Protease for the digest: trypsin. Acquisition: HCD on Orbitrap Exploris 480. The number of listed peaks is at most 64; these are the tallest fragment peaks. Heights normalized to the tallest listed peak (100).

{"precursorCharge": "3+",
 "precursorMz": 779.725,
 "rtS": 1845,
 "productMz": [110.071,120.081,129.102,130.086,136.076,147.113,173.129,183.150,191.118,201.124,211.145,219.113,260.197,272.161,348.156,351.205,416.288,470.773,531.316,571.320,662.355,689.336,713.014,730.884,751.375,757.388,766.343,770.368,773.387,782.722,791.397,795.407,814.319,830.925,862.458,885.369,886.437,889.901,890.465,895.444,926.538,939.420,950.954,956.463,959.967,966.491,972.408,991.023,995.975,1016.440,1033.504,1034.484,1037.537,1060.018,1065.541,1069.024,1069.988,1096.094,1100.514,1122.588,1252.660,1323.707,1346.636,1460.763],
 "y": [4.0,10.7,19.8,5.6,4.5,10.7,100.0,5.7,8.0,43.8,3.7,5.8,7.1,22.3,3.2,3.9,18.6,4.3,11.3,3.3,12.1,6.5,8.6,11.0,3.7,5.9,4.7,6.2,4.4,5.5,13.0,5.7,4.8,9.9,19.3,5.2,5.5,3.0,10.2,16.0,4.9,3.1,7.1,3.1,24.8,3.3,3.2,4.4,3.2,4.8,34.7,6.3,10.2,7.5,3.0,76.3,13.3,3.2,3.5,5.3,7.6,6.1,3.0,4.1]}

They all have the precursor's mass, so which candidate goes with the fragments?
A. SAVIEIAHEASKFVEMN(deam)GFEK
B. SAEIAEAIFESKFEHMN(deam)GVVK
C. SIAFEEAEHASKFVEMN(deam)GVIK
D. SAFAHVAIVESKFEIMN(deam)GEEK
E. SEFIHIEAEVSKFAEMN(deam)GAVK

C, that is, SIAFEEAEHASKFVEMN(deam)GVIK. The counts of b and y ions that match are 1 for A, 2 for B, 20 for C, 1 for D and 1 for E.

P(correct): 0.99
Assignments: 110.071 [immonium H]; 120.081 [immonium F]; 129.102 [y1-H2O]; 130.086 [y1-NH3]; 147.113 [y1]; 173.129 [a2]; 191.118 [int(AF-CO)]; 201.124 [b2]; 219.113 [int(AF)]; 260.197 [y2]; 272.161 [b3]; 348.156 [int(AFE)]; 416.288 [y4]; 531.316 [y5]; 662.355 [y6]; 689.336 [y18^3]; 713.014 [y19^3]; 730.884 [y13^2]; 773.387 [y7-H2O]; 791.397 [y7]; 795.407 [y14^2]; 830.925 [y15^2]; 886.437 [y16-H2O^2]; 890.465 [y8]; 895.444 [y16^2]; 950.954 [y17-H2O^2]; 959.967 [y17^2]; 1033.504 [y18^2]; 1037.537 [y9]; 1060.018 [y19-H2O^2]; 1069.024 [y19^2]; 1252.660 [y11]; 1323.707 [y12]; 1460.763 [y13]